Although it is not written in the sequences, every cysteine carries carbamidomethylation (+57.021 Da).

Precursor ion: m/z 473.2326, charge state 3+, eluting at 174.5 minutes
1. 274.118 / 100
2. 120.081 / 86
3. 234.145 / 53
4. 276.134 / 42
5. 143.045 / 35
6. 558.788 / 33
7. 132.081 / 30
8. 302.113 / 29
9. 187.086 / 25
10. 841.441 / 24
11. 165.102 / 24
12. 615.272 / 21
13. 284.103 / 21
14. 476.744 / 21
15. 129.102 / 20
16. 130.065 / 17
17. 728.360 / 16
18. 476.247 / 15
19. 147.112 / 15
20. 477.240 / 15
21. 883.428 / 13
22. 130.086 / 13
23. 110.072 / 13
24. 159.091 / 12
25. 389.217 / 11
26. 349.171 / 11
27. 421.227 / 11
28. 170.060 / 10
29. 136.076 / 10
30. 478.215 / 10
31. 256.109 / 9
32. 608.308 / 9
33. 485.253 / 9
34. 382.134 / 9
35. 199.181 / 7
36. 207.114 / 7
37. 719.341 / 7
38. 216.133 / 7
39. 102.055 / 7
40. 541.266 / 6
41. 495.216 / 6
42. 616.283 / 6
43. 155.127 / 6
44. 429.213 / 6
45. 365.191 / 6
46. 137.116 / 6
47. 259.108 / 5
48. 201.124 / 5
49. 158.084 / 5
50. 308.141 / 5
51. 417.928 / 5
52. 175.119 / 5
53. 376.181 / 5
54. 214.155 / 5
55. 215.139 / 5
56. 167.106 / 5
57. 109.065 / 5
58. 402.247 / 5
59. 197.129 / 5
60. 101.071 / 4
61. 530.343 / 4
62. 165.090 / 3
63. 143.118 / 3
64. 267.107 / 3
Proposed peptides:
* DWFQLLHEN[Deamidated]SK - secure
Monoisotopic mass: 1416.6674 Da | Precursor mass error: +6.1 ppm | Backbone bonds with an ion: 9 of 10 | Protein: Testican-2 (SPOCK2, Q92563) | Location: 213-223 | Neutral mass: 1416.676 Da | Order taken from the database: D1-W2
Annotation: 147.112 is y1 | 234.145 is y2 | 349.171 is y3 | 478.215 is y4 | 615.272 is y5 | 308.141 is y5^2 | 728.360 is y6 | 841.441 is y7 | 421.227 is y7^2 | 485.253 is y8^2 | 558.788 is y9^2 | 302.113 is b2 | 129.102 is y1-18 | 130.086 is y1-17 | 216.133 is y2-18 | 476.247 is y8-18^2 | 476.744 is y8-17^2 | 284.103 is b2-18 | 274.118 is a2 | 267.107 is internal-HE | 276.134 is internal-FQ | 382.134 is internal-HEN[Deamidated] | 389.217 is internal-FQL | 495.216 is internal-LHEN[Deamidated] | 101.071 is Q immonium | 102.055 is E immonium | 110.072 is H immonium | 120.081 is F immonium | 159.091 is W immonium

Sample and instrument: Sample species: Homo sapiens. Recorded for this sample: material: prostate tissue (FFPE); method: Super-SILAC spike-in, Q Exactive; extract: whole cell protein extract, FASP, SAX fractionated. enzyme=trypsin. Fragmentation method: HCD.